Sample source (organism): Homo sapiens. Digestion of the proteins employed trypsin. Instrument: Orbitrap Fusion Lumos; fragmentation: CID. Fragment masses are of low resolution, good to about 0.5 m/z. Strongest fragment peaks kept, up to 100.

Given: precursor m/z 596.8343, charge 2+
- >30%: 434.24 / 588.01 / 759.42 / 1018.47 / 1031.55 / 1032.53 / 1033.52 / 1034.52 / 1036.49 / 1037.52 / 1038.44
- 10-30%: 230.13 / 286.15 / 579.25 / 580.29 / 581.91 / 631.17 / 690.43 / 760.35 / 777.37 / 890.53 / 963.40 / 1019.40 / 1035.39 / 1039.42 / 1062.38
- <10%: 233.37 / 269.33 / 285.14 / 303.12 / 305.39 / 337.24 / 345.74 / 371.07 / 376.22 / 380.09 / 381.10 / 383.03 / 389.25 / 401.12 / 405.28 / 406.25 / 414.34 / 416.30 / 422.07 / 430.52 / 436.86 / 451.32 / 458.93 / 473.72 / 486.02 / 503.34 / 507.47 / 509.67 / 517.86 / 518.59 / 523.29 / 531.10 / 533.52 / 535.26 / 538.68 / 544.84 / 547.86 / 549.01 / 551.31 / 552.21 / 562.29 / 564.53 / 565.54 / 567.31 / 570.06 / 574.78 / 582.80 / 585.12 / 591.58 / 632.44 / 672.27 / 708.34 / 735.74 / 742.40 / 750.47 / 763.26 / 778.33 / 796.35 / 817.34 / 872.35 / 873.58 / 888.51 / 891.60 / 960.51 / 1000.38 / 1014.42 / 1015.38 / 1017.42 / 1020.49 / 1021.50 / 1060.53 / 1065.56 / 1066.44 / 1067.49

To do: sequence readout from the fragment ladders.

The precursor m/z of 596.8343 at charge 2+ translates to a neutral mass of 1191.654 Da.

y series, read from the C-terminus, beginning at water plus a proton (19.018):
y2 303.12: +284.10 = a gap that may be F + H, or H + M(+15.99), or Q + R (this step gives no order)
y3 416.30: +113.18 = L/I
y4 503.34: +87.04 = S
y5 631.17: +127.83 = Q
y6 759.42: +128.25 = Q
From the end of the y ladder to the whole peptide (MH+): 433.24 = E with the terminal +304.21

With a proton (1.007) as the starting point, the b ladder from the N-terminus reads:
b1 434.24: +433.23 = E with the terminal +304.21
b2 562.29: +128.05 = Q
b3 690.43: +128.14 = Q
b4 777.37: +86.94 = S
b5 890.53: +113.16 = L/I
b6 1018.47: +127.94 = Q
(MH+ - H2O) less the final b ion: 156.18 = R

The sequence assigned to this spectrum is (+304.21)-EQQSLQR, and its computed mass is 1191.653 Da. The mass differences alone cannot distinguish L from I.

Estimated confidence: 0.99
Matched peaks: 303.12 y2; 416.30 y3; 503.34 y4; 631.17 y5; 759.42 y6; 434.24 b1; 562.29 b2; 690.43 b3; 777.37 b4; 890.53 b5; 1018.47 b6; 285.14 y2-H2O; 286.15 y2-NH3; 742.40 y6-NH3; 672.27 b3-H2O; 406.25 a1; 588.01 prec-H2O 2+; 778.33 b4 M+1; 891.60 b5 M+1; 1019.40 b6 M+1